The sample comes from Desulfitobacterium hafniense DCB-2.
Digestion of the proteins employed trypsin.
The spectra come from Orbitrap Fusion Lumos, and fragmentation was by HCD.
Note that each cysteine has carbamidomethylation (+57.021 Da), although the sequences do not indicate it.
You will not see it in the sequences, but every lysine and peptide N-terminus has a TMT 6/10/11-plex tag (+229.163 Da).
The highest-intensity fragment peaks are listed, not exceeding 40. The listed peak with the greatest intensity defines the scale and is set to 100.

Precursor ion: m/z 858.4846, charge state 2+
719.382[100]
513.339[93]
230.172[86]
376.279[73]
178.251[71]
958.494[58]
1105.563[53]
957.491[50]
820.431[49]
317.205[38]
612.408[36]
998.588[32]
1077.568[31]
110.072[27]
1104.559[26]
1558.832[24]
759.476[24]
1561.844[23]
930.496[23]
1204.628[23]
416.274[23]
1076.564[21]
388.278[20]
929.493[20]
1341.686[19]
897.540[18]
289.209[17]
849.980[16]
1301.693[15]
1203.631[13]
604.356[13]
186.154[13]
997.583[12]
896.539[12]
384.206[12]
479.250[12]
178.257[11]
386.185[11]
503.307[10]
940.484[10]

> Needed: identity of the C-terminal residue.
Lysine (K)

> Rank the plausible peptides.
SVSTDTHFVHK
Confidence in the match: 99%

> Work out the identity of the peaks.
b5 719.382
y2 513.339
cleaved tag 230.172
y1 376.279
b7 iso1 958.494
b7 957.491
b6 820.431
b1 317.205
y3 612.408
Imm-H 110.072
b8 1104.559
y4 759.476
a7 iso1 930.496
b2 416.274
a8 1076.564
a2 388.278
a7 929.493
a1 289.209
b9 1203.631
b4 604.356
y6 997.583
y5 896.539
int(HFV) 384.206
b7^2 479.250
int(THF) 386.185
b3 503.307

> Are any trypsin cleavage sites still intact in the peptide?
Zero missed sites.

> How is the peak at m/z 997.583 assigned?
Ion: y6. m/z: 997.583. Corresponds to the last 6 residues (THFVHK), charge 1+.

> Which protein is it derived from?
Alkyl hydroperoxide reductase C (Dhaf_0476, B8FTZ4), residues 70 to 80.

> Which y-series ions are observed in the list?
y1, y2, y3, y4, y5 and y6.